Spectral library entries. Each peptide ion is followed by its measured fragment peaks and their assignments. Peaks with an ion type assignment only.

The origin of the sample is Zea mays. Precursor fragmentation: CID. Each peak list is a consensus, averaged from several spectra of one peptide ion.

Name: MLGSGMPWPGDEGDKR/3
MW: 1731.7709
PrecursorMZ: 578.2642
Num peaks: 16
217.134 20 a2
303.208 12 y2
437.202 23 y8^2
446.200 15 b5
571.193 8 internal PGDEGD
604.294 11 y5
644.281 9 y11^2
674.295 11 b7
716.307 9 y13^2
744.821 72 y14^2
776.342 19 y7
801.362 24 y15^2
860.376 10 b8
873.393 100 y8
1059.474 8 y9
1156.523 21 y10
Estimated confidence: confident, 99%